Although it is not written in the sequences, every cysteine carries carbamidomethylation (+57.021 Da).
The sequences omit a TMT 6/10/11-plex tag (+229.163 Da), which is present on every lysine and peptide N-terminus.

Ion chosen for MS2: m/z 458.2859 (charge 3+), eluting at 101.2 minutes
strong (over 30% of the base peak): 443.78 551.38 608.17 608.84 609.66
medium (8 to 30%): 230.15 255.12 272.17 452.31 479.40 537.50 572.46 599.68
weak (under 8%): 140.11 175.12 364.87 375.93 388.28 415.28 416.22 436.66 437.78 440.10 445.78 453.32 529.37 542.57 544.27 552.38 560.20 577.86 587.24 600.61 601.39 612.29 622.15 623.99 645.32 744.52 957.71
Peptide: WGATVKPR - high
Modifications: only the fixed ones | Formula: C58[13C]8H107N15[15N]2O14 | Precursor error: -2.5 ppm | Intensity explained: 38% | Backbone bonds with an ion: 6 of 7 | Order not shown by the fragments: G2-A3
Ions assigned:
175.12 y1
255.12 y2-NH3
272.17 y2
364.87 y4^2
388.28 a1
416.22 b1
452.31 precursor-H2O^3
479.40 y7^2
544.27 b3
551.38 b6^2
599.68 b7^2
645.32 b4
744.52 b5
957.71 y7

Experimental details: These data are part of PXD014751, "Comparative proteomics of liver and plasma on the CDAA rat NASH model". Sample organism: Rattus norvegicus. Proteolysis: trypsin. Recorded with CID fragmentation (instrument: Orbitrap Fusion Lumos). Fragment masses are of low resolution, good to about 0.5 m/z.